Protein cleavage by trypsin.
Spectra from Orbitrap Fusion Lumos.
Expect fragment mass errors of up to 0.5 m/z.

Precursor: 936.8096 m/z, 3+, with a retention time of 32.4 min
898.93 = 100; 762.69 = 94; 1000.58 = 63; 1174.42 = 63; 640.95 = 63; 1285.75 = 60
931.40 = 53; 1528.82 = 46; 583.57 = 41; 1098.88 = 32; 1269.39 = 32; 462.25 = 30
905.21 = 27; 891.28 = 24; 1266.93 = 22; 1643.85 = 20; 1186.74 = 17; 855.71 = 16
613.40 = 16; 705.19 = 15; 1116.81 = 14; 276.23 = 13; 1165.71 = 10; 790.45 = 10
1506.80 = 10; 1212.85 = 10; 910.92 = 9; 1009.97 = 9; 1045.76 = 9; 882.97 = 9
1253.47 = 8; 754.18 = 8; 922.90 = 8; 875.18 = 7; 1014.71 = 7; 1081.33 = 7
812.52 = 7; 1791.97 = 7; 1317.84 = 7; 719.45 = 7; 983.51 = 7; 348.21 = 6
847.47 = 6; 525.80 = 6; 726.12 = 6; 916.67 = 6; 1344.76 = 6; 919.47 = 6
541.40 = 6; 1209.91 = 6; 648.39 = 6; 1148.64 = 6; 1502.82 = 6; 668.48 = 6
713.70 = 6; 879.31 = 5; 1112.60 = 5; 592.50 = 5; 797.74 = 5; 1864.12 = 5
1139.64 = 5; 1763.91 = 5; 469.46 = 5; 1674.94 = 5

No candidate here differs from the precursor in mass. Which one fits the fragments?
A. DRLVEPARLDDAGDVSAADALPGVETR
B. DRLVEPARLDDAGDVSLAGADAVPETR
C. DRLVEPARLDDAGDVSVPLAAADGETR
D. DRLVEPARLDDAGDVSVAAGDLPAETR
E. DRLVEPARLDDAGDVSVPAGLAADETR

C

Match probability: 0.99
Assignments:
276.23 → y2
462.25 → y4
648.39 → y6
719.45 → y7
790.45 → y8
1000.58 → y10
1186.74 → y12
1285.75 → y13
1528.82 → y16
1643.85 → y17
1014.71 → y20 2+
1098.88 → y22 2+
1212.85 → y24 2+
1269.39 → y25 2+
898.93 → y26 3+
613.40 → b5
469.46 → b8 2+
525.80 → b9 2+
1165.71 → b10
583.57 → b10 2+
640.95 → b11 2+
705.19 → b13 2+
762.69 → b14 2+
855.71 → b16 2+
905.21 → b17 2+
1009.97 → b19 2+
1045.76 → b20 2+
1081.33 → b21 2+
1116.81 → b22 2+
1174.42 → b23 2+
1266.93 → b25 2+
1317.84 → b26 2+
983.51 → y10-NH3
1148.64 → b10-NH3
1506.80 → b14-NH3
1791.97 → b17-NH3